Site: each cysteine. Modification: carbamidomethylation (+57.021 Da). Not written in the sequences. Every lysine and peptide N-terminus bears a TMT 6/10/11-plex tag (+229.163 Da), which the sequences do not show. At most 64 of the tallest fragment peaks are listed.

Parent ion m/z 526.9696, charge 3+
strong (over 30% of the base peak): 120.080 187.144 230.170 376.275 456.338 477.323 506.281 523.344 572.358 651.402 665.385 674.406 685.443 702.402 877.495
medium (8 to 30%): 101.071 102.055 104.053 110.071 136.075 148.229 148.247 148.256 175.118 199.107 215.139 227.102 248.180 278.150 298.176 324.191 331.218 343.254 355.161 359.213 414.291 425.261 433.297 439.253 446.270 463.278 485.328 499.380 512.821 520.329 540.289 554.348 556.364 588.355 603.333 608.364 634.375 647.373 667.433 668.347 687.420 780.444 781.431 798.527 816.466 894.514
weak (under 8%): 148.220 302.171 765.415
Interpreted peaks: 376.275 y1; 506.281 b2; 702.402 b4; 120.080 imm(F); 523.344 y2; 230.170 intact tag; 651.402 y3; 877.495 y5; 674.406 a4; 603.333 b3; 780.444 y4; 359.213 b1; 634.375 y3-17; 439.253 y5(2+); 355.161 int(PEQ); 101.071 imm(Q); 102.055 imm(E); 331.218 a1
Peptide call: EFPVPEQFK
P(correct): 0.99
Mods: only the fixed ones | Molecular formula: C70[13C]8H117N13[15N]2O19 | Intensity explained: 44% | Cleavages seen: 8 of 8 | Precursor neutral mass: 1577.887 Da
Likely interfering peptide: ALASILLQDHIR (3+, m/z 526.99): 175.118 y1; 414.291 b2; 425.261 y3; 485.328 b3; 540.289 y4; 572.358 b4; 668.347 y5; 685.443 b5; 781.431 y6; 798.527 b6; 894.514 y7

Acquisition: Sample organism: Felis catus. The sample: material: kidney cortex. The enzyme used for digestion was trypsin. Spectrometer: Orbitrap Fusion Lumos.